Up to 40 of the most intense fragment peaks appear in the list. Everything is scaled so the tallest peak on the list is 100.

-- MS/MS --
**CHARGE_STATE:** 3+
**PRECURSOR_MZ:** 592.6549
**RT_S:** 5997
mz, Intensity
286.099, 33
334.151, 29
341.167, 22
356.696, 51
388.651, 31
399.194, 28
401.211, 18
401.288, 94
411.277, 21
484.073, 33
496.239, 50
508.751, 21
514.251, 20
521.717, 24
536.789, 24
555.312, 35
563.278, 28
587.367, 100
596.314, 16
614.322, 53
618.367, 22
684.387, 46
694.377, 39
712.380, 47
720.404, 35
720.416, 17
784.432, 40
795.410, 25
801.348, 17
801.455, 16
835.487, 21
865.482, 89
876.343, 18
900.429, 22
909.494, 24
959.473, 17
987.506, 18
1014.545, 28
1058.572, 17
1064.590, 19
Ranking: {"VPSDITVAQFMWIIR": 0.80, "anything else": 0.20}
Measured neutral mass: 1774.943 Da
Ion assignments:
399.194  b4+
401.288  y3+
514.251  int. PSDIT
587.367  y4+
694.377  b7-H2O+
712.380  b7+
865.482  y6+
1058.572  b10+
1064.590  y8+

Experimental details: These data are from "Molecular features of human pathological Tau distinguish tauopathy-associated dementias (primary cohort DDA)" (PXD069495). This sample is of Homo sapiens origin. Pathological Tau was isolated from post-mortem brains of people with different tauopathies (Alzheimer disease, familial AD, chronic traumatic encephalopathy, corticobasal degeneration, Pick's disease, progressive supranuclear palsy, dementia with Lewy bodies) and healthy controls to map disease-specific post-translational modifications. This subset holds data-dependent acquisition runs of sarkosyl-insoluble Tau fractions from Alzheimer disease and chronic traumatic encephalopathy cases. Recorded for this sample: material: cerebral cortex; clinical group: Alzheimer disease; extract: sarkosyl-insoluble fraction. The proteins had been digested by trypsin. The instrument used was timsTOF Pro.